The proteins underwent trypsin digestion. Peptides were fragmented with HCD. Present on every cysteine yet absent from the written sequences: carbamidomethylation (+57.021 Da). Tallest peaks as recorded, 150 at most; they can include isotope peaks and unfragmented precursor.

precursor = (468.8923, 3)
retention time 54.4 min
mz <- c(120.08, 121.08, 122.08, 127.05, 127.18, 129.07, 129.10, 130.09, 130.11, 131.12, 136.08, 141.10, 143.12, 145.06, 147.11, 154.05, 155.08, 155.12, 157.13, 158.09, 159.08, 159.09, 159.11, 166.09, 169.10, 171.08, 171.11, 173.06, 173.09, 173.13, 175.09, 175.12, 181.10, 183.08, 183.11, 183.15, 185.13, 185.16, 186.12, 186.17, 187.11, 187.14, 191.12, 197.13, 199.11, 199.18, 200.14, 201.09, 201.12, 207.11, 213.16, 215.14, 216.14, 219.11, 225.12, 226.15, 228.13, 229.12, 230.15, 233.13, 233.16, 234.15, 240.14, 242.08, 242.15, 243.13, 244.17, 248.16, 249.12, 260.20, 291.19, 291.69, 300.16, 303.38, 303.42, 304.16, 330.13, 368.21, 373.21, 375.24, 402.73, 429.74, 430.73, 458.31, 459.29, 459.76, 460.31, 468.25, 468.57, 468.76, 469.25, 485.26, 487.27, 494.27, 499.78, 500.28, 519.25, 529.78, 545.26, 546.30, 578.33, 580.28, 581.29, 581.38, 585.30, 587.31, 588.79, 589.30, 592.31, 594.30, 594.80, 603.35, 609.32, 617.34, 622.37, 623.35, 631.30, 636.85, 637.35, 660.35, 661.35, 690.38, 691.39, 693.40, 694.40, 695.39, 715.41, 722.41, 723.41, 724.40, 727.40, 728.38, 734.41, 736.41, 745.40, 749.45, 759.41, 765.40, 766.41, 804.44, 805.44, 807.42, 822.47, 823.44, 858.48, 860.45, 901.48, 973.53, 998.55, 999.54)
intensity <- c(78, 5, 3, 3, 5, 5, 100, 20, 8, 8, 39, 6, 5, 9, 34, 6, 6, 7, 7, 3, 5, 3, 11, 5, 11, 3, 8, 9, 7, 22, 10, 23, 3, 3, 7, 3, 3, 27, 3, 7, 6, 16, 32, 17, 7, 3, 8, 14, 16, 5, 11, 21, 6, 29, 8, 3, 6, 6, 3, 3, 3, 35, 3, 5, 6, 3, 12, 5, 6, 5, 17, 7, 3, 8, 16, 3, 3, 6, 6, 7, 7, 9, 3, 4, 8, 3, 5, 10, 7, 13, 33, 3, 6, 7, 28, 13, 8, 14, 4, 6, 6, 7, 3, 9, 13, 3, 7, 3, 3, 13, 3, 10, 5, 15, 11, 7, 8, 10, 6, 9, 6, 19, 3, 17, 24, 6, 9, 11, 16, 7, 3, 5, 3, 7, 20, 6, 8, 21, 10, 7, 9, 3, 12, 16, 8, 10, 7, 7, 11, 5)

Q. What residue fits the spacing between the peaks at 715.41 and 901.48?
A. The separation is 186.07, consistent with tryptophan (W) at residue mass 186.08.

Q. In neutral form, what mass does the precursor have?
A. The neutral mass is 1403.655 Da, from (m/z − 1.00728) × 3.

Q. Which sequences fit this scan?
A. DGSM(ox)PWLRPDSK
Probability correct: 0.99

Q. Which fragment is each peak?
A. y1-H2O = 129.10 | y2 = 234.15 | y1 = 147.11 | y8^2+ = 499.78 | y1-NH3 = 130.09 | y8^2+ iso1 = 500.28 | y5-NH3 = 585.30 | y8 = 998.55 | y3^2+ = 175.09 | b2 = 173.06 | y6 = 715.41 | a2 = 145.06 | y1-H2O iso1 = 130.11 | y7 = 901.48 | y2-H2O = 216.14 | y3-H2O^2+ = 166.09 | y8 iso1 = 999.54 | b3-H2O = 242.08 | imm. W = 159.09
Probably mixed in: AFEAEIQANKER/3 at m/z 469.24, with y1 = 175.12 | b2 = 219.11 | y2 = 304.16 | y4 = 546.30 | y5 = 617.34 | y6 = 745.40 | y7 = 858.48